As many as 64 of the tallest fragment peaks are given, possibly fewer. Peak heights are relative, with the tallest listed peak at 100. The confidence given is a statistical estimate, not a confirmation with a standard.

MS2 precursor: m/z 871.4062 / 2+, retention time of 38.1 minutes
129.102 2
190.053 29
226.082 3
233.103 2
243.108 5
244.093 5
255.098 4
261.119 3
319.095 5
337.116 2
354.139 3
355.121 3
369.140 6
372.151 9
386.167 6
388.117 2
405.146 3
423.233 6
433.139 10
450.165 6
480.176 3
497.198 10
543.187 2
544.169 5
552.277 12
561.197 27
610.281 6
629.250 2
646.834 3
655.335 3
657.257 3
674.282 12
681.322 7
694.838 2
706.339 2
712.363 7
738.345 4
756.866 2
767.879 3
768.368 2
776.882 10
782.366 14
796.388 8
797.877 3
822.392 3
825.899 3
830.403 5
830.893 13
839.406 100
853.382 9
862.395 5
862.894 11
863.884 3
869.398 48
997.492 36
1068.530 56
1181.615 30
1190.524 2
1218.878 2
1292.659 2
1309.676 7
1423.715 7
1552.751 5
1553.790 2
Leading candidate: (+42.01)-M(+15.99)ENQLAKSTEERTF
Probability correct: 99%
Mods: acetylation on the N-terminus and oxidation on M1; Calculated mass: 1740.7989 Da; Mass error: -0.6 ppm; Precursor neutral mass: 1740.798 Da; Residues whose order the peaks leave open: T13-F14
Assignments: 423.233 is y3+, 552.277 is y4+, 681.322 is y5+, 782.366 is y6+, 869.398 is y7+, 997.492 is y8+, 1068.530 is y9+, 1181.615 is y10+, 1309.676 is y11+, 655.335 is y11++, 1423.715 is y12+, 712.363 is y12++, 1552.751 is y13+, 776.882 is y13++, 190.053 is b1+, 319.095 is b2+, 433.139 is b3+, 561.197 is b4+, 674.282 is b5+, 1190.524 is b10+, 738.345 is b12++, 767.879 is y13-H2O++, 768.368 is y13-NH3++, 255.098 is b2-CH4SO+, 369.140 is b3-CH4SO+, 497.198 is b4-CH4SO+, 543.187 is b4-H2O+, 544.169 is b4-NH3+, 610.281 is b5-CH4SO+, 657.257 is b5-NH3+, 405.146 is a3+, 839.406 is prec-CH4SO++, 862.395 is prec-H2O++, 862.894 is prec-NH3++, 226.082 is int EN-H2O, 243.108 is int NQ, 244.093 is int EN, 354.139 is int ENQ-H2O, 372.151 is int ENQ

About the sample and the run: The material is from Homo sapiens. Ions fragmented via HCD.